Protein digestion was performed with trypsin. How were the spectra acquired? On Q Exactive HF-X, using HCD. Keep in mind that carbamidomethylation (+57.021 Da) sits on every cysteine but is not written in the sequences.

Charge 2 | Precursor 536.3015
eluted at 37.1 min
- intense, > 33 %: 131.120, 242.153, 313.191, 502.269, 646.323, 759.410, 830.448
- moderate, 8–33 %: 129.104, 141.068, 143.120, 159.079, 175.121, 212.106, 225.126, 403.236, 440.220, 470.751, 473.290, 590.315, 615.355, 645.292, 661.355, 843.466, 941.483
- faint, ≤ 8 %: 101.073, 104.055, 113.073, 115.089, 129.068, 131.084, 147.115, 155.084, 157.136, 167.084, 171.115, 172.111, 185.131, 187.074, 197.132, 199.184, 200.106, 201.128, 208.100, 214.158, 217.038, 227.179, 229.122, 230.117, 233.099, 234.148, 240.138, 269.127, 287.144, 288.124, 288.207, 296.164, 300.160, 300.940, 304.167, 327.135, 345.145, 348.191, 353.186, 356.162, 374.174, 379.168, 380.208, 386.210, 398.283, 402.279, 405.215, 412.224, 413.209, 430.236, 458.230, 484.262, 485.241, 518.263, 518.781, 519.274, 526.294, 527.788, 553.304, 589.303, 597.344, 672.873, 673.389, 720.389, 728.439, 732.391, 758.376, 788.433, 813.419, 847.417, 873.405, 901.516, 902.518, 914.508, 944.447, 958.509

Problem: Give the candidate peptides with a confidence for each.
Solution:
1. LQALGADVER, 99%

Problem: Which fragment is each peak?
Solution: 101.073 [immonium Q], 129.068 [int. GA], 143.120 [int. LG-CO], 157.136 [int. AL-CO], 171.115 [int. LG], 172.111 [int. QA-CO], 175.121 [y1], 185.131 [int. AL], 187.074 [int. AD], 200.106 [int. QA], 201.128 [int. VE-CO], 214.158 [a2], 225.126 [b2-NH3], 229.122 [int. VE], 242.153 [b2], 296.164 [b3-NH3], 304.167 [y2], 313.191 [b3], 380.208 [y7²⁺], 386.210 [y3-NH3], 403.236 [y3], 470.751 [y9-H2O²⁺], 518.263 [y4], 527.788 [precursor-NH3²⁺], 589.303 [y5], 646.323 [y6], 759.410 [y7], 813.419 [y8-NH3], 830.448 [y8], 941.483 [y9-NH3], 958.509 [y9]
Further peaks fit a co-eluting peptide: GTADLLPGNSK/2 at m/z 536.79, with 147.115 [y1], 159.079 [b2], 230.117 [b3], 234.148 [y2], 345.145 [b4], 348.191 [y3], 405.215 [y4], 458.230 [b5], 502.269 [y5], 615.355 [y6], 728.439 [y7], 843.466 [y8], 914.508 [y9]